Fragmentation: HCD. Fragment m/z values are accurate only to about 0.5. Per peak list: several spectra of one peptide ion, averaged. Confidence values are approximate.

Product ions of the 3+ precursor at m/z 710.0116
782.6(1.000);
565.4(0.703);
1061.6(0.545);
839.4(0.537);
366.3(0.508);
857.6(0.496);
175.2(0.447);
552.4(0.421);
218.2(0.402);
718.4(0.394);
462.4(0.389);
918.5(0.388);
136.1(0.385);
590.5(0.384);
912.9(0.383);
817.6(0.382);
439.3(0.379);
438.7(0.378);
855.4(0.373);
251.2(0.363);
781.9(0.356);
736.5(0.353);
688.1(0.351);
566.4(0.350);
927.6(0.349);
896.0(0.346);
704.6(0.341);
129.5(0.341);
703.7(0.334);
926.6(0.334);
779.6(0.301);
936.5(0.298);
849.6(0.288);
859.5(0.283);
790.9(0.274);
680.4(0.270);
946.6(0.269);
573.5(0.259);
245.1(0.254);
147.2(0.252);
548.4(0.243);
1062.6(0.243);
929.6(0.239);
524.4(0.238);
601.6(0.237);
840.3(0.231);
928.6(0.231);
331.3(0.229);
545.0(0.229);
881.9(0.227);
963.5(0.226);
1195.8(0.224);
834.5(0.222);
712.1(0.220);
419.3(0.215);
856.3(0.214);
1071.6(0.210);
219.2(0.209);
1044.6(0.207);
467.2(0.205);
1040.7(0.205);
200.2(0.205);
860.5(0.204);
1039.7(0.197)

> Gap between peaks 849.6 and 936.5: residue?
Observed difference: 86.9. Matching residue: serine (S). Residue mass: 87.0.

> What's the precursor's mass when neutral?
Using (m/z − 1.00728) × 3, the mass is 2127.013 Da.

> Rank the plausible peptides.
1. IHDWPSLSMDENLQMIAK (prob. 99%)

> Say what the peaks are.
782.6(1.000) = unassigned;
565.4(0.703) = unassigned;
1061.6(0.545) = y9;
839.4(0.537) = unassigned;
366.3(0.508) = b3;
857.6(0.496) = unassigned;
175.2(0.447) = unassigned;
552.4(0.421) = b4;
218.2(0.402) = y2;
718.4(0.394) = b6-H2O;
462.4(0.389) = y4;
918.5(0.388) = b8-H2O;
136.1(0.385) = unassigned;
590.5(0.384) = y5;
912.9(0.383) = unassigned;
817.6(0.382) = y7;
439.3(0.379) = unassigned;
438.7(0.378) = unassigned;
855.4(0.373) = unassigned;
251.2(0.363) = b2;
781.9(0.356) = unassigned;
736.5(0.353) = b6;
688.1(0.351) = unassigned;
566.4(0.350) = unassigned;
927.6(0.349) = unassigned;
896.0(0.346) = unassigned;
704.6(0.341) = unassigned;
129.5(0.341) = unassigned;
703.7(0.334) = unassigned;
926.6(0.334) = unassigned;
779.6(0.301) = unassigned;
936.5(0.298) = b8;
849.6(0.288) = b7;
859.5(0.283) = unassigned;
790.9(0.274) = unassigned;
680.4(0.270) = unassigned;
946.6(0.269) = y8;
573.5(0.259) = y5-NH3;
245.1(0.254) = unassigned;
147.2(0.252) = y1;
548.4(0.243) = unassigned;
1062.6(0.243) = y9 isotope;
929.6(0.239) = y8-NH3;
524.4(0.238) = a4;
601.6(0.237) = unassigned;
840.3(0.231) = unassigned;
928.6(0.231) = unassigned;
331.3(0.229) = y3;
545.0(0.229) = unassigned;
881.9(0.227) = y15^2;
963.5(0.226) = unassigned;
1195.8(0.224) = unassigned;
834.5(0.222) = unassigned;
712.1(0.220) = unassigned;
419.3(0.215) = unassigned;
856.3(0.214) = unassigned;
1071.6(0.210) = unassigned;
219.2(0.209) = unassigned;
1044.6(0.207) = y9-NH3;
467.2(0.205) = unassigned;
1040.7(0.205) = unassigned;
200.2(0.205) = y2-H2O;
860.5(0.204) = unassigned;
1039.7(0.197) = unassigned

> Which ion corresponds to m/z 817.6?
m/z 817.6 is labelled y7, which refers to the last 7 residues (NLQMIAK), charge 1+.

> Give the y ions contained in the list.
y1, y2, y3, y4, y5, y7, y8, y9 and y15.